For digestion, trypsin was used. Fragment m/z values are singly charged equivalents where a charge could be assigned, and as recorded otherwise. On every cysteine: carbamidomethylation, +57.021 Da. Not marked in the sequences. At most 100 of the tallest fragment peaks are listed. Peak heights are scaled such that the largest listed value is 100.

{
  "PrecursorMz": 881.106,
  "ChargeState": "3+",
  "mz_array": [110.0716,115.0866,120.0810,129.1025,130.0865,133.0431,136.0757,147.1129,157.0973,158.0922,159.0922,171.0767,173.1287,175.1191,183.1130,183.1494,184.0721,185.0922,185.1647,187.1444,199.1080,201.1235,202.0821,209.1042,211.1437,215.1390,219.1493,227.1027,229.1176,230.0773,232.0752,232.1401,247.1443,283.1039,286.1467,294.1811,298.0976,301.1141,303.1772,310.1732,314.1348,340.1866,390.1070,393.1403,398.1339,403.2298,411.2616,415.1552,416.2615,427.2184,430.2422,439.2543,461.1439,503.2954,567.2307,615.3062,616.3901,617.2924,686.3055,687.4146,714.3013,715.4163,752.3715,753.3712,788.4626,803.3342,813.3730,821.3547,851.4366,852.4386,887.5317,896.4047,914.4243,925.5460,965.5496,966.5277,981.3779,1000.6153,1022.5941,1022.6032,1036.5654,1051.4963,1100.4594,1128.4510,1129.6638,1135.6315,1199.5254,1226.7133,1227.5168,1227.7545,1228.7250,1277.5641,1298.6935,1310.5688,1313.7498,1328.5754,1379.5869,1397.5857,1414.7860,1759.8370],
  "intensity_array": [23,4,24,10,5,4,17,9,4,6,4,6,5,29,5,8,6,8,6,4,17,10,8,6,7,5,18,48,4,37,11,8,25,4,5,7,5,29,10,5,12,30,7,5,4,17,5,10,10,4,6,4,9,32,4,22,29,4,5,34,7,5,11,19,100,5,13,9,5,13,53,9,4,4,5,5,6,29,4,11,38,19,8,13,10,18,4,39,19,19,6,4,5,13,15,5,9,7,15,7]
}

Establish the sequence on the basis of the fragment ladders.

Neutral precursor mass: 2640.296 Da, from m/z 881.106 at charge 3+.

y ladder, starting at 19.018 for water plus a proton, read from the C-terminus:
y1 175.1191: +156.1013 = R
y2 232.1401: +57.0210 = G
y3 303.1772: +71.0371 = A
y4 416.2615: +113.0843 = L/I
y5 503.2954: +87.0339 = S
y7 687.4146: +184.1192 = a gap consistent with A + L/I
y8 788.4626: +101.0480 = T
y9 887.5317: +99.0691 = V
y10 1000.6153: +113.0836 = L/I
y11 1129.6638: +129.0485 = E
y12 1226.7133: +97.0495 = P
y13 1313.7498: +87.0365 = S
y14 1414.7860: +101.0362 = T
Last y ion to whole peptide (MH+): 1226.52 = a gap, left open

b series, read from the N-terminus, beginning at a proton (1.007):
b2 230.0773: +229.0700 = a gap consistent with D + N
b3 301.1141: +71.0368 = A
b4 415.1552: +114.0411 = N
b(n) 821.3547: +406.1995 = a gap, left open
b(n) 981.3779: +160.0232 = C(+57.02)
b(n) 1128.4510: +147.0731 = F
b(n) 1227.5168: +99.0658 = V
b(n) 1328.5754: +101.0586 = T

These steps get as far as (229.0700 Da)AN(406.1995 Da)CFVTSPELVT(184.1192 Da)SLAGR, leaving the gaps open. L stands for leucine or isoleucine, which have the same mass.

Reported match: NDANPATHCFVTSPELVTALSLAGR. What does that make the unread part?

ND accounts for the 229.0700 gap (calc. 229.070).
PATH accounts for the 406.1995 gap (calc. 406.196).
AL accounts for the 184.1192 gap (calc. 184.121).
The peptide's calculated mass is 2640.297 Da.

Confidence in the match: 99%
Fragment assignments: 788.4626: y8; 887.5317: y9; 227.1027: int PE; 1226.7133: y12; 230.0773: b2; 687.4146: y7; 503.2954: y5; 340.1866: int PEL; 175.1191: y1; 1000.6153: y10; 301.1141: b3; 247.1443: int FV; 120.0810: imm(F); 110.0716: imm(H); 1227.5168: b11; 219.1493: int FV-CO; 199.1080: int PE-CO; 1414.7860: y14; 1313.7498: y13; 1128.4510: b10; 1310.5688: b12-H2O; 314.1348: int SPE; 415.1552: b4; 201.1235: int VT; 416.2615: y4; 1129.6638: y11; 303.1772: y3; 821.3547: b8; 202.0821: a2; 185.0922: int SP; 1100.4594: a10; 232.1401: y2; 714.3013: int PATHCF; 1397.5857: b13-H2O; 158.0922: y1-NH3; 981.3779: b9; 183.1130: int VT-H2O; 1328.5754: b12; 173.1287: int VT-CO; 298.0976: int HC; 157.0973: int SP-CO; 427.2184: int SPEL; 439.2543: int PELV; 567.2307: int PATHC; 283.1039: b3-H2O; 398.1339: b4-NH3; 133.0431: imm(C(cam)); 1199.5254: a11